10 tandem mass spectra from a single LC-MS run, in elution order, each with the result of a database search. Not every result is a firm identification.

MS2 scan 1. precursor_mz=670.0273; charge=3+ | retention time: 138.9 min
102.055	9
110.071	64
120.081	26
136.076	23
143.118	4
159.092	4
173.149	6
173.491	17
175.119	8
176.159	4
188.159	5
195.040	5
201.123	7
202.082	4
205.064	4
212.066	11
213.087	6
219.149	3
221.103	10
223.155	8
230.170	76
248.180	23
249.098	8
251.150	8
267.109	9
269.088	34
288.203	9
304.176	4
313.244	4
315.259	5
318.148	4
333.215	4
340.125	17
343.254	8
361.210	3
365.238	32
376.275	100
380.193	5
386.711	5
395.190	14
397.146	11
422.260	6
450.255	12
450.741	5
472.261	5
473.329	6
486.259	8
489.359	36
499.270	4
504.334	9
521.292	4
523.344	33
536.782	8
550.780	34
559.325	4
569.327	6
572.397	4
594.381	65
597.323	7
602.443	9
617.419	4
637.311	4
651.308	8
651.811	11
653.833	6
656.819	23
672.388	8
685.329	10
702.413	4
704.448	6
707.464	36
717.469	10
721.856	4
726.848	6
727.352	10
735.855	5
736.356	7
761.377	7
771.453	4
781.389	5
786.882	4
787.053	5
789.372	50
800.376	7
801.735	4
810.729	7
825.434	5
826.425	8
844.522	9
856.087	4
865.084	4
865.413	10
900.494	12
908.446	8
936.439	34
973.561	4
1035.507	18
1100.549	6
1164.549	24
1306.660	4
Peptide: (+229.16)-N(-17.03)NGAGYFVEHLAFK(+229.16)
Reliability: 0.35
Lower-ranked matches: (+229.16)-NN(-17.03)GAGYFVEHLAFK(+229.16) [0.35]
Peak assignments (first sequence):
376.275 y1+
230.170 tag ion
594.381 y3+
110.071 immonium H
789.372 b6+
707.464 y4+
936.439 b7+
523.344 y2+
120.081 immonium F
1164.549 b9+
136.076 immonium Y
1035.507 b8+
651.811 b10++ M+1
844.522 y5+
102.055 immonium E
651.308 b10++
908.446 a7+
761.377 a6+
380.193 internal-EHL
973.561 y6+

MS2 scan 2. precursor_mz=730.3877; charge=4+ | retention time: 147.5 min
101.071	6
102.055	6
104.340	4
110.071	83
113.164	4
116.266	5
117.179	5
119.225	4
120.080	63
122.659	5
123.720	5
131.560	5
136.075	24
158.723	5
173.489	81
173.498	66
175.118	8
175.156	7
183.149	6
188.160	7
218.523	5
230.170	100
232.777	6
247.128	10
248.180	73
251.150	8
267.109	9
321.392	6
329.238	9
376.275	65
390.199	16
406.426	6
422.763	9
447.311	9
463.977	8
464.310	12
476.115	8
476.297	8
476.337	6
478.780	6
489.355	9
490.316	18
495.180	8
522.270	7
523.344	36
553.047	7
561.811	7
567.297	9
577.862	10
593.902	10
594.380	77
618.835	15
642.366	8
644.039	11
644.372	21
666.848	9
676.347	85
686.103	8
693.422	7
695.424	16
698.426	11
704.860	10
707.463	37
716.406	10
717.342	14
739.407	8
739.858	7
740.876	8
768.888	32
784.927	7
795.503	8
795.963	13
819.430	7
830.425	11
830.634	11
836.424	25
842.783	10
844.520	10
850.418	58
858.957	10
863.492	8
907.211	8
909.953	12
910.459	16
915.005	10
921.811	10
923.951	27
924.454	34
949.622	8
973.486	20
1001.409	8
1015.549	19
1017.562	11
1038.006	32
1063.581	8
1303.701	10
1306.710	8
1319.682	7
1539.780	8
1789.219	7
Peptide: (+229.16)-YENEK(+229.16)NN(+0.98)GAGYFVEHLAFK(+229.16)
Reliability: 0.98
Elemental formula: C126[13C]12H203N28[15N]3O38; From protein: Cytochrome b-c1 complex subunit 1, mitochondrial (UQCRC1, A0A4X1T0P2)
Peak assignments:
230.170 tag ion
676.347 b7++
110.071 immonium H
594.380 y3+
376.275 y1+
120.080 immonium F
850.418 b11++
707.463 y4+
523.344 y2+
924.454 b12++ M+1
1038.006 b14++
768.888 b10++
923.951 b12++
136.075 immonium Y
973.486 b13++
618.835 b6++
704.860 b8++
844.520 y5+
267.109 internal-EH
422.763 y5++
251.150 internal-HL
561.811 b5++
522.270 b2+
102.055 immonium E

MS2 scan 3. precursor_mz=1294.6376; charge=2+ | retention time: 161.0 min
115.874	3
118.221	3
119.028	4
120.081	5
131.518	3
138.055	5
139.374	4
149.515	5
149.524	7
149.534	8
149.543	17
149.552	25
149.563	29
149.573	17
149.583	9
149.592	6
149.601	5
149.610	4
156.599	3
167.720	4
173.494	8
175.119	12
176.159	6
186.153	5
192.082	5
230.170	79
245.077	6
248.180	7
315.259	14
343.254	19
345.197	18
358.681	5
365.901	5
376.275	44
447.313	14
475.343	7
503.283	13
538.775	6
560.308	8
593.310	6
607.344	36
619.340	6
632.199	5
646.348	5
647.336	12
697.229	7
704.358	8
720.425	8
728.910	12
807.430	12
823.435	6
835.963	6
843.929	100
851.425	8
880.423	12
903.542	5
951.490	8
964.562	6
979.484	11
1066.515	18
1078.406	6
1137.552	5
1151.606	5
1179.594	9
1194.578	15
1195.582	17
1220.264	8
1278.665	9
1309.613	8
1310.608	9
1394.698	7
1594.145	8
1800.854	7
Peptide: (+229.16)-LC(+57.02)GSGFQSIVN(+0.98)GC(+57.02)QEIC(+57.02)AK(+229.16) isolated at M+1
Reliability: 0.90
Elemental formula: C103[13C]8H181N27[15N]2O35S3; From protein: Acetyl-CoA acyltransferase 2 (ACAA2, A0A8D0NUH5)
Peak assignments:
230.170 tag ion
376.275 y1+
607.344 y3+
343.254 b1+
1066.515 b8+
1195.582 y8+ M+1
1194.578 y8+
447.313 y2+
315.259 a1+
503.283 b2+
647.336 b4+
979.484 b7+
1278.665 b10+
1179.594 b9+
1310.608 y9+ M+1
1309.613 y9+
704.358 b5+
951.490 a7+
851.425 b6+
720.425 y4+
560.308 b3+
823.435 a6+
619.340 a4+
1151.606 a9+
1137.552 y7+
120.081 immonium F

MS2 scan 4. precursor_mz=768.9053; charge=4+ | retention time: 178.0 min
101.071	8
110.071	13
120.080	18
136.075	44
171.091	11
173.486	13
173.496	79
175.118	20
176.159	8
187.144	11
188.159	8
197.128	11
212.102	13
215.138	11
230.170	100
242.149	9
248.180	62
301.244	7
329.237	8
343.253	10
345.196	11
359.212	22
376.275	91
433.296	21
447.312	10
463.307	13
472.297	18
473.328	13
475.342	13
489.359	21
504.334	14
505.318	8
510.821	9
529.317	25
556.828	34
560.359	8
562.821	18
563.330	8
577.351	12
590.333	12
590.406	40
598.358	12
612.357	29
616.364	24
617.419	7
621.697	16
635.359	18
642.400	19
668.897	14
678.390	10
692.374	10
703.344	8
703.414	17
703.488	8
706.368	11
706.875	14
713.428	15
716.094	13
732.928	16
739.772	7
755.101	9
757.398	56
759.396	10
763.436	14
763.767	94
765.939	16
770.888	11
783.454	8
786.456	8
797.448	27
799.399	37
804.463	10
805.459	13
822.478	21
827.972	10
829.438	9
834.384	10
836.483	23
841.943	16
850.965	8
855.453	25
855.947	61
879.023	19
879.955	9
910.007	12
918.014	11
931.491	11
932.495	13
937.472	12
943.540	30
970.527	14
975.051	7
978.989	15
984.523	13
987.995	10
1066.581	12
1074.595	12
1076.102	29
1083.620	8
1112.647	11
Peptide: (+229.16)-VSC(+57.02)AYK(+229.16)EDEGLYTIQVPSPFGPR isolated at M+1
Reliability: 0.80
Peak assignments:
230.170 tag ion
855.947 b11++
757.398 y7+
136.075 immonium Y
799.399 b10++
175.118 y1+
120.080 immonium F
978.989 b13-H2O++
706.875 b8++ M+1
984.523 y9+
937.472 b12++
706.368 b8++
770.888 b9++
987.995 b13++
101.071 immonium Q
329.237 b1+
301.244 a1+

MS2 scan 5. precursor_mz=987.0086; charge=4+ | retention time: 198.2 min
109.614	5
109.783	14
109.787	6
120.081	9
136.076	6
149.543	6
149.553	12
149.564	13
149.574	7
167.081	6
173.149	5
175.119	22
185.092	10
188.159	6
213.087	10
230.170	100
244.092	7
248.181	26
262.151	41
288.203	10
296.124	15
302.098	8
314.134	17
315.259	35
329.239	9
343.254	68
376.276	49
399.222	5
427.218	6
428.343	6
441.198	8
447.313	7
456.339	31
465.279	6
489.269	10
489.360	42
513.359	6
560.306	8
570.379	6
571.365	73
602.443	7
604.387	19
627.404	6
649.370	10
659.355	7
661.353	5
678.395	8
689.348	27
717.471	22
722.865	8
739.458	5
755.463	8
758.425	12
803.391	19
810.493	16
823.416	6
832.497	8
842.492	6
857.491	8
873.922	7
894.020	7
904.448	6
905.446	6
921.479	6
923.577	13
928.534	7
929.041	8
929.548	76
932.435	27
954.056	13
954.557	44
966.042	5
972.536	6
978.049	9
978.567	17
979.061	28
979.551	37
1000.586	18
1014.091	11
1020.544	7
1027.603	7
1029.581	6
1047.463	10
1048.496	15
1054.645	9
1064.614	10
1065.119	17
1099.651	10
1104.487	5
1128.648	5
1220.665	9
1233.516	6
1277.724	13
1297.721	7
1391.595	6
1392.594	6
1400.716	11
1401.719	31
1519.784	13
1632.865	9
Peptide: (+229.16)-VC(+57.02)AENEN(+0.98)GEGTPSEITAVAK(+229.16)DDVVAPDLDLK(+229.16)
Reliability: 0.99
Elemental formula: C160[13C]12H281N38[15N]3O61S
Peak assignments:
230.170 tag ion
929.548 y6+
376.276 y1+
489.360 y2+
979.061 y14++ M+1
689.348 b4+
932.435 b6+
717.471 y4+
604.387 y3+
803.391 b5+
1000.586 y7+
978.567 y14++
1065.119 y16++ M+1
314.134 internal-PSE
296.124 internal-PSE-H2O
1277.724 y20++
1014.091 y15++
1099.651 y8+
1047.463 b7+
1064.614 y16++
489.269 b2+
329.239 b1+
929.041 y13++
560.306 b3+
302.098 internal-EN(+0.98)G
441.198 internal-PDLD
832.497 y5+
244.092 internal-GEG
659.355 internal-AK(+229.16)DD
465.279 y6++
427.218 internal-PSEI
1392.594 b11+ M+1
1391.595 b11+
1233.516 b9+
661.353 a4+
1104.487 b8+

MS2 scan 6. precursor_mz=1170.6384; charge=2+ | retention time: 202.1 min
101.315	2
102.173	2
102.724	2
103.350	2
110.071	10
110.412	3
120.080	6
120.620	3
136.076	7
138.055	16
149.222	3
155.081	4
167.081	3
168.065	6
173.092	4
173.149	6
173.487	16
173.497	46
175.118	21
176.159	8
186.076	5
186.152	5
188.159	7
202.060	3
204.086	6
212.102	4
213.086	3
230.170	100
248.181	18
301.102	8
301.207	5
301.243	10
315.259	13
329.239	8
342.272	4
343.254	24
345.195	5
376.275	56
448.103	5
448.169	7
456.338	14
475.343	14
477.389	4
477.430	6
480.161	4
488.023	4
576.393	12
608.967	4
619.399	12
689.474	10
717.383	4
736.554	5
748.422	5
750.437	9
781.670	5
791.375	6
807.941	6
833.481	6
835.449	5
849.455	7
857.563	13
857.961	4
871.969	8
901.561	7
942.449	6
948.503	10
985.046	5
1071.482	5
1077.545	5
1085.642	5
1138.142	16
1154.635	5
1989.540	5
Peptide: (+229.16)-ILYMM(+15.99)DEINNPALTVK(+229.16) isolated at M+1
Reliability: 0.95
Elemental formula: C99[13C]8H177N21[15N]2O30S2
Peak assignments:
230.170 tag ion
376.275 y1+
343.254 b1+
1138.142 parent-CH4SO++
456.338 b2+
475.343 y2+
857.563 y6+
315.259 a1+
619.399 b3+
576.393 y3+
948.503 b6-CH4SO+
689.474 y4+
750.437 b4+
136.076 immonium Y
833.481 b5-CH4SO+
1085.642 y8+
1077.545 b7-CH4SO+

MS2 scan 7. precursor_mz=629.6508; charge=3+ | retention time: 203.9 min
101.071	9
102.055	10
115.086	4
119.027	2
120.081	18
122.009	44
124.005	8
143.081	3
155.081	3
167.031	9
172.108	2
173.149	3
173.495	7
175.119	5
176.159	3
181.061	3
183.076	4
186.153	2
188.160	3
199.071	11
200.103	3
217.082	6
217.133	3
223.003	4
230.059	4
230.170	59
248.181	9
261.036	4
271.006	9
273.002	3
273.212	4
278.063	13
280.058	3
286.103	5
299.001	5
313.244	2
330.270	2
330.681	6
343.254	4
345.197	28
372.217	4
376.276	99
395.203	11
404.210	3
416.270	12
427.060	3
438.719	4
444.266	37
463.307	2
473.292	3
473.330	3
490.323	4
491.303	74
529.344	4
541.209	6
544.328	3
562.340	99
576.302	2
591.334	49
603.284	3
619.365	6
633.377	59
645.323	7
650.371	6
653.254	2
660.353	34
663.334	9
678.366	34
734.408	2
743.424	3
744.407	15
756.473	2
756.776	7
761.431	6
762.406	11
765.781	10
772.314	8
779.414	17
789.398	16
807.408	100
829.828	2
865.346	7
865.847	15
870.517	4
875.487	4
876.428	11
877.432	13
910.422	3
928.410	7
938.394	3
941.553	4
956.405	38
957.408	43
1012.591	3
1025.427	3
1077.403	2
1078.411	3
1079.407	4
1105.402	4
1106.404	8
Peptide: no confident match

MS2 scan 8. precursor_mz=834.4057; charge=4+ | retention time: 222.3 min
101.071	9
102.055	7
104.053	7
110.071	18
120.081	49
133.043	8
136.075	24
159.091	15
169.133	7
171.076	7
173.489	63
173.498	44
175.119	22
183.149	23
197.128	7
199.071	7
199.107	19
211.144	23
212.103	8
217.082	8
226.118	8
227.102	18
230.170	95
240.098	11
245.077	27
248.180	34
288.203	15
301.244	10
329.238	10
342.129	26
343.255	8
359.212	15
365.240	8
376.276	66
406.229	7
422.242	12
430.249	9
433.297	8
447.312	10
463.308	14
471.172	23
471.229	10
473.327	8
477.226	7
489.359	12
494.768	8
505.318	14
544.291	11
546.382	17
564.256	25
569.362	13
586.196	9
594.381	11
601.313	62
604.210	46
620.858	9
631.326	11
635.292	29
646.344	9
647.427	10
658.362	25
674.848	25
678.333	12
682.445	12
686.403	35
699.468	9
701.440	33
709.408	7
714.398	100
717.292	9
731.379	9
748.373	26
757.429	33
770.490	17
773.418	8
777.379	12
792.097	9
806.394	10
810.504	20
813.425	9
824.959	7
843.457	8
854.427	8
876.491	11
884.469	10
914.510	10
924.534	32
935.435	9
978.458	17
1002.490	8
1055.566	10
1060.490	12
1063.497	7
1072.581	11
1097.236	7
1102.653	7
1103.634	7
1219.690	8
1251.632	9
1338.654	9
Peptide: (+229.16)-EANGLPLMESNC(+57.02)FDPNK(+229.16)IQLPEDED isolated at M+1
Reliability: 0.85
Elemental formula: C137[13C]8H227N33[15N]2O50S2; From protein: NADH dehydrogenase [ubiquinone] 1 beta subcomplex subunit 11, mitochondrial (NDUFB11, A0A8D0XB90)
Peak assignments:
714.398 b5+
230.170 tag ion
601.313 b4+
120.081 immonium F
604.210 y5+
686.403 a5+
924.534 b7+
245.077 y2-H2O+
342.129 internal-PED
471.172 internal-PEDE
810.504 internal-PNK(+229.16)IQ
359.212 b1+
569.362 internal-PNK(+229.16)
682.445 internal-PNK(+229.16)I
544.291 b3+
1055.566 b8+
471.229 internal-PLME
101.071 immonium Q
430.249 b2+
586.196 y5-H2O+
717.292 y6+
133.043 immonium C(cam)
102.055 immonium E
104.053 immonium M

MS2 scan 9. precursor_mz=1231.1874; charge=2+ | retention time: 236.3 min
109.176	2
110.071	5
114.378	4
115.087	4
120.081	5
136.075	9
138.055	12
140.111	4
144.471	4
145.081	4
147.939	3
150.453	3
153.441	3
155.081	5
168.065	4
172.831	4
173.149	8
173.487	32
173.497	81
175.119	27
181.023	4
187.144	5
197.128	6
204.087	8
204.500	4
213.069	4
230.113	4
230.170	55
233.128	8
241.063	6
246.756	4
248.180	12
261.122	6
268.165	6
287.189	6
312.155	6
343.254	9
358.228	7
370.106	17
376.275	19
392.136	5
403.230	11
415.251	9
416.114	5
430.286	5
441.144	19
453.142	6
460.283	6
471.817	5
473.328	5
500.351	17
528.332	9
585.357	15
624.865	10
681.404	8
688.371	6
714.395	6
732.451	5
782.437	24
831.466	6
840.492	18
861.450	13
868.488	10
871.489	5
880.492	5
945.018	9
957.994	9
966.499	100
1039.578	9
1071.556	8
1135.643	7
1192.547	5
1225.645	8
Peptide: (+229.16)-GAGLGPWPGLVGEGAGAAPDVILR isolated at M+2
Reliability: 0.90
Elemental formula: C109[13C]4H180N29[15N]O31
Peak assignments:
230.170 tag ion
175.119 y1+
840.492 a7+
500.351 y4+
585.357 b5+
868.488 b7+
528.332 b4+
415.251 b3+
1039.578 y11+
957.994 y20-NH3++
1225.645 y13+
1135.643 b10+
358.228 b2+
287.189 b1+
880.492 y18-H2O++

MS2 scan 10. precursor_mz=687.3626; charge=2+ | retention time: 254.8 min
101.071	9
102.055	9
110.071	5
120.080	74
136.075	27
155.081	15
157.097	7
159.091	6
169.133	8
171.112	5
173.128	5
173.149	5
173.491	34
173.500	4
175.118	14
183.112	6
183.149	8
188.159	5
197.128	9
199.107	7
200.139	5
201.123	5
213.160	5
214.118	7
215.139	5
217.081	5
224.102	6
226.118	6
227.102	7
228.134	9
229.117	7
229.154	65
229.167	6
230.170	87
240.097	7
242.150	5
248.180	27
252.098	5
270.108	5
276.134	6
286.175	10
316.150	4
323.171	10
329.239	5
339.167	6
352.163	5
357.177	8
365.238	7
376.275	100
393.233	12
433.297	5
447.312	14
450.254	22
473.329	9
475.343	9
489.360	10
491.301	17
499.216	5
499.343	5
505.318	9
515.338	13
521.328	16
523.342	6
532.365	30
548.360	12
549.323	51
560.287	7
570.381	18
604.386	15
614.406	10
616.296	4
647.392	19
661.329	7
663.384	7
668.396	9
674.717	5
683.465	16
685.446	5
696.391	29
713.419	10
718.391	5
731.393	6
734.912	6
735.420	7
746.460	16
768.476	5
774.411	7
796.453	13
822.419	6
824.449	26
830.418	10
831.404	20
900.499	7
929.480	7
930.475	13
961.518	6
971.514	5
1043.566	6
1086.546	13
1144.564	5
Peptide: (+229.16)-YGVFQFDGPL isolated at M+2
Reliability: 0.99
Elemental formula: C64[13C]4H95N12[15N]O17
Peak assignments:
230.170 tag ion
120.080 immonium F
229.154 y2+
549.323 b3+
696.391 b4+
136.075 immonium Y
824.449 b5+
450.254 b2+
521.328 a3+
1086.546 b7+
796.453 a5+
393.233 b1+
286.175 y3+
668.396 a4+
101.071 immonium Q
365.238 a1+
971.514 b6+
270.108 internal-DGP

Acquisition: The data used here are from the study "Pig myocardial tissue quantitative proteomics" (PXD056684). Species of origin: Sus scrofa domesticus. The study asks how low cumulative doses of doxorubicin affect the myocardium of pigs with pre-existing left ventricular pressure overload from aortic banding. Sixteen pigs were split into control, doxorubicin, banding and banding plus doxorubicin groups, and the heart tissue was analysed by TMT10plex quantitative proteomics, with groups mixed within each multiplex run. Sample details: strain: Large White; material: myocardial tissue. Proteolysis: trypsin. Instrument: Orbitrap Fusion; fragmentation: HCD.